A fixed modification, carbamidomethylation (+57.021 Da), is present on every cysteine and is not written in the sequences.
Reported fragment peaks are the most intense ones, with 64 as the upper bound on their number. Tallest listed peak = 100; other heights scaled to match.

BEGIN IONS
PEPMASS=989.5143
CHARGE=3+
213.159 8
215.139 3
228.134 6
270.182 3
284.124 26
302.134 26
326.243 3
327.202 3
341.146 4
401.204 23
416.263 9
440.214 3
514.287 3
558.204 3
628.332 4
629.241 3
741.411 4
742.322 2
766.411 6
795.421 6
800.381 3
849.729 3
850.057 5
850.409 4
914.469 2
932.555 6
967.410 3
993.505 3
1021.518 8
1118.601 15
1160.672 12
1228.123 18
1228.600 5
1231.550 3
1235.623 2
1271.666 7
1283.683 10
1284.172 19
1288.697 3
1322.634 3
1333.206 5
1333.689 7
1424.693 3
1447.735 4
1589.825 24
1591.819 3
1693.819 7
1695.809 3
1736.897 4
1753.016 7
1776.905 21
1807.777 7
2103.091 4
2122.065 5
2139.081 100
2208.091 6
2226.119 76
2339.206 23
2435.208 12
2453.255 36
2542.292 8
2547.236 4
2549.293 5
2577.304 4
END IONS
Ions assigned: 416.263 y3 +QIR, 1235.623 y10, 1589.825 y13 +PKE, 795.421 y13^2+, 1736.897 y14 +F, 1021.518 y17^2+ +GFT, 2139.081 y18 +P, 2226.119 y19 +S, 2339.206 y20 +L, 2453.255 y21 +N, 1283.683 y22^2+ +I, 1333.206 y23^2+ +V, 302.134 b3 +DSV, 401.204 b4 +V, 514.287 b5 +I, 628.332 b6 +N, 741.411 b7 +L, 2122.065 y18-NH3, 2208.091 y19-H2O, 2435.208 y21-H2O, 2549.293 y22-NH3, 284.124 b3-H2O, 213.159 int VI, 228.134 int IN, 327.202 int VIN
First choice: DSVVINLSPGFTFPKEDFSNKLDQIR, 0.90
Modifications: none | Molecular formula: C134H208N34O42 | Monoisotopic mass: 2965.5185 Da | Matched intensity: 66% | Cleavages seen: 11 of 25 | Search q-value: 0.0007 | From protein: Choline/carnitine acyltransferase domain-containing protein (NEMVEDRAFT_v1g163430, A7RW66)

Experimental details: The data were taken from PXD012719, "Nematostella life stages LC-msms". The specimen is from Nematostella vectensis. The proteins underwent trypsin digestion. Tandem mass spectra were obtained on Q Exactive. The peak lists were processed by MaxQuant, which moves fragments of known charge to their 1+ m/z.